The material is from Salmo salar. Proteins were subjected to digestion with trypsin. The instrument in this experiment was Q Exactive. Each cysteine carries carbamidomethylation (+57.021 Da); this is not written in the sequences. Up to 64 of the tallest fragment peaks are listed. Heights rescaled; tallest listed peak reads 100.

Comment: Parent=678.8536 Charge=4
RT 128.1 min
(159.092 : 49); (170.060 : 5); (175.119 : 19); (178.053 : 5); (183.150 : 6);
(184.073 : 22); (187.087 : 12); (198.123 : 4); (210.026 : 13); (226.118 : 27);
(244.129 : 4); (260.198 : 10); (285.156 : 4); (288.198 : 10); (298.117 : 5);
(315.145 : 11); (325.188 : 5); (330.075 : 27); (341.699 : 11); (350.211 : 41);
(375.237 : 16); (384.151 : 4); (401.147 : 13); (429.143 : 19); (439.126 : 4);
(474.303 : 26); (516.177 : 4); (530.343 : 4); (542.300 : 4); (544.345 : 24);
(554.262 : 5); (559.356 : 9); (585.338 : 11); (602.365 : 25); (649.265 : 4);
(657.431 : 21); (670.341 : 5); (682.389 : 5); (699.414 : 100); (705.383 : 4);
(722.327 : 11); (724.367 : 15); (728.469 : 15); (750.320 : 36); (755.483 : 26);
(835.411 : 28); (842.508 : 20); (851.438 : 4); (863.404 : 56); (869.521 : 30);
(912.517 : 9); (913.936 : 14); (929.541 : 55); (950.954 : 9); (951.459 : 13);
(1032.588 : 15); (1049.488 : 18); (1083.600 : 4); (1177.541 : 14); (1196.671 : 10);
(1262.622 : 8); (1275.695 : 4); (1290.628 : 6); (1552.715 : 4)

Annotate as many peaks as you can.
159.092 is W immonium, 175.119 is y1, 198.123 is PQ-CO internal, 226.118 is PQ internal, 244.129 is DK internal, 315.145 is WQ internal, 325.188 is PQV internal, 341.699 is y6-NH3++, 350.211 is y6++, 375.237 is y3, 384.151 is b3-NH3, 474.303 is y4, 554.262 is FDKY internal, 585.338 is y5-NH3, 602.365 is y5, 682.389 is y6-NH3, 699.414 is y6, 722.327 is a5, 750.320 is b5, 835.411 is a6, 863.404 is b6, 869.521 is y8, 913.936 is b13-NH3++, 950.954 is b14++, 951.459 is b14++ M+1, 1032.588 is y9, 1049.488 is b7, 1177.541 is b8, 1275.695 is y11, 1290.628 is b9, 1552.715 is b11

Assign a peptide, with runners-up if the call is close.
REDWYLWQIFDKYGIPQVSIR
Posterior probability: 0.99

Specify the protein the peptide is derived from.
Collagen alpha-1(XXII) chain isoform X1 (LOC106570233, A0A1S3M3L4), residues 310 to 330 (shared; other genes: 1).

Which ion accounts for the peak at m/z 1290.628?
The ion observed at m/z 1290.628 is b9. It represents the first 9 residues (REDWYLWQI), charge 1+.

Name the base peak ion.
The ion observed at m/z 699.414 is y6. It represents the last 6 residues (PQVSIR), charge 1+.